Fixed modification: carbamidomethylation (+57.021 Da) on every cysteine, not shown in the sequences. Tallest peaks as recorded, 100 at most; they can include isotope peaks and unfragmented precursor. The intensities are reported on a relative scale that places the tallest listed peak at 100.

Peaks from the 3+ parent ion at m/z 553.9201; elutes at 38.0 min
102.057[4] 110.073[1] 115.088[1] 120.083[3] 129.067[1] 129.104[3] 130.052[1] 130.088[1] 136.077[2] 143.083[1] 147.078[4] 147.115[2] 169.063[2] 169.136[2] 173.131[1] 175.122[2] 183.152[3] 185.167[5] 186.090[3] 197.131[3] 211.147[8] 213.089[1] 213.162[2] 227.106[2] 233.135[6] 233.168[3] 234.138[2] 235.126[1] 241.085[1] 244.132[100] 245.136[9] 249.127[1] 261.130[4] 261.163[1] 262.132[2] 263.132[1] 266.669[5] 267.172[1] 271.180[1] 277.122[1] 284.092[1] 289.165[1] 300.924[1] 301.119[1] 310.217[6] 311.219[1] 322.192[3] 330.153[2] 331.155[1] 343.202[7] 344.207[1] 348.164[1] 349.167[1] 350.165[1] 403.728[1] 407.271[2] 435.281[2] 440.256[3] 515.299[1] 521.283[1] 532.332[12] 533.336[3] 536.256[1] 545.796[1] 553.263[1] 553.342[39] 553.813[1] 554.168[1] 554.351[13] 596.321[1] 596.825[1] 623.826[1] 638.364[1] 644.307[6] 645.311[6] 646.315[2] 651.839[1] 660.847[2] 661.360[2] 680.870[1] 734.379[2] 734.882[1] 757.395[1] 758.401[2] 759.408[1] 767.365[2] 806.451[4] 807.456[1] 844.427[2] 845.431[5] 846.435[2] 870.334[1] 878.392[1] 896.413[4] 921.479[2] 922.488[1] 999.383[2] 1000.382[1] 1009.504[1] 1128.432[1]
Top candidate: DGTQHESDEEPIFR, 90%
Calculated mass: 1658.7172 Da | Share of listed intensity explained: 11% | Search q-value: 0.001 | Precursor neutral mass: 1658.738 Da
Assigned peaks: 102.057 is Imm-E; 110.073 is Imm-H; 120.083 is Imm-F; 175.122 is y1; 266.669 is y4++; 267.172 is y4++ iso1; 322.192 is y2; 435.281 is y3; 532.332 is y4; 533.336 is y4 iso1; 870.334 is b8; 999.383 is b9; 1000.382 is b9 iso1; 1128.432 is b10
Apparently also in the isolation window: M[Oxidation]LSIPEENR, 2+, precursor 552.78. Ions: 261.130 is b2; 289.165 is y2; 348.164 is b3; 644.307 is y5; 757.395 is y6; 844.427 is y7

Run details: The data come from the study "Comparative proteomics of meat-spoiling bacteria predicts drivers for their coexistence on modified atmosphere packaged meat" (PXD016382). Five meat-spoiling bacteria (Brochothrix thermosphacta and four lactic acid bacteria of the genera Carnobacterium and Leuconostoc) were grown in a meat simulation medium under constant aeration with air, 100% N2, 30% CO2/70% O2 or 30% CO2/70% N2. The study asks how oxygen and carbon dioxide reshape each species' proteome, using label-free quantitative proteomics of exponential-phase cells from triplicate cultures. Sample conditions: material: bacterial cells; medium: meat simulation medium; time: exponential growth phase. The proteins were cleaved with trypsin. Fragmentation by HCD; spectra measured on Q Exactive HF-X.